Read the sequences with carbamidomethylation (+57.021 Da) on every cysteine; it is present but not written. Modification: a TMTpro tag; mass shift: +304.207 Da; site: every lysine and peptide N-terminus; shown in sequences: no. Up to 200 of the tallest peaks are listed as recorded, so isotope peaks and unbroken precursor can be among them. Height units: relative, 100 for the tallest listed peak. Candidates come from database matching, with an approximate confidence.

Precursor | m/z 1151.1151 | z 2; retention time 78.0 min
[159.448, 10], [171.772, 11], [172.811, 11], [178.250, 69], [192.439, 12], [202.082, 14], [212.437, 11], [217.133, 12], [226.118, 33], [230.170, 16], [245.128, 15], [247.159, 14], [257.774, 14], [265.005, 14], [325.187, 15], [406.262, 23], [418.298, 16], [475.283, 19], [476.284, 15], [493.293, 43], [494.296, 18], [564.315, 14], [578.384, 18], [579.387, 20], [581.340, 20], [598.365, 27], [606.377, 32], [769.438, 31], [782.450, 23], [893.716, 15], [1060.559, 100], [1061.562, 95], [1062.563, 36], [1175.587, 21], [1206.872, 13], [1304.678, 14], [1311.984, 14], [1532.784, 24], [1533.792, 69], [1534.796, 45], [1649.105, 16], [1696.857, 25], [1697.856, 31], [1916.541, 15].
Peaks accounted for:
  598.37 y5
  782.45 y7
  1060.56 y9
  1175.59 y10
  1532.78 y13
  406.26 b1
  493.29 b2
  606.38 b3
  769.44 b4
  581.34 y5-NH3
  475.28 b2-H2O
  578.38 a3
  217.13 PF-CO internal
  226.12 PQ internal
  245.13 PF internal
  325.19 PQV internal
  494.30 b2 M+1
  1061.56 y9 M+1
  1062.56 y9 M+2
Top candidate: TSIYPFLDFMPSPQVVR [99%]
Chemical formula: C102[13C]7H166N22[15N]2O28S
Precursor mass error: -1.9 ppm
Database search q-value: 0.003
Protein match: Biotinidase (BTD, P43251)
Position in protein: 123-139
Precursor neutral mass: 2300.216 Da

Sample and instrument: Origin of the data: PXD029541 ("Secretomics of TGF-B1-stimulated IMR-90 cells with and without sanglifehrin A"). Source organism: Homo sapiens. Recorded for this sample: strain: IMR-90; material: lung fibroblast culture supernatant (secretome); method: TMT multiplexed, Orbitrap Fusion Lumos; extract: tryptic peptides. Protease used: trypsin.